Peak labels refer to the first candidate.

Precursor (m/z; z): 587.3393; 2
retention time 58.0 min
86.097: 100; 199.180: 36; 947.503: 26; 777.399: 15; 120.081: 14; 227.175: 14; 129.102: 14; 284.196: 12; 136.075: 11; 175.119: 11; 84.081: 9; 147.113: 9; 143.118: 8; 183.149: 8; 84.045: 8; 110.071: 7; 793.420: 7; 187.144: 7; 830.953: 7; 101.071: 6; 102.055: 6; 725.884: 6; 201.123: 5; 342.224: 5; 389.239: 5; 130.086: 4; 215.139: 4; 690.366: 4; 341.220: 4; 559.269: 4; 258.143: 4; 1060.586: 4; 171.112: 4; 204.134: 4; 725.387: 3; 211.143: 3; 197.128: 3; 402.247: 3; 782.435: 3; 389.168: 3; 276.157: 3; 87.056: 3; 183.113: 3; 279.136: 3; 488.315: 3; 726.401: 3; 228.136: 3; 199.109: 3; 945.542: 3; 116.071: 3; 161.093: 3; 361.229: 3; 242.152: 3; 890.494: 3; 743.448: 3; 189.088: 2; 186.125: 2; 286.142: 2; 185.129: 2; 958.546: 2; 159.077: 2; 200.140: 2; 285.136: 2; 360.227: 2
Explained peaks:
147.113  y1+ +K
276.157  y2+ +E
389.239  y3+ +I
690.366  y6+ +SDV
777.399  y7+ +S
947.503  y9+ +GI
1060.586  y10+ +L
227.175  b2+ +LL
284.196  b3+ +G
129.102  y1-H2O+
130.086  y1-NH3+
258.143  y2-H2O+
199.180  a2+
143.118  internal LG-CO
171.112  internal LG
183.113  internal IS-H2O
201.123  internal IS
389.168  internal SSDV
84.045  immonium E-H2O
84.081  immonium K-NH3
86.097  immonium L/I
102.055  immonium E
Peptide call: LLGISSDVIEK
Confidence: secure
Theoretical neutral mass: 1172.6653 Da; Error: -1.0 ppm; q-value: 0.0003; From protein: Gastrotropin (FABP6, P51161); Precursor neutral mass: 1172.664 Da

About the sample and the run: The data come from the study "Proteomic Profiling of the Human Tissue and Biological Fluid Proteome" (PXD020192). In terms of species, the sample is from Homo sapiens. Recorded for this sample: material: medulla oblongata; clinical group: normal. Protein cleavage by trypsin. Fragmentation by HCD; spectra measured on Q Exactive HF.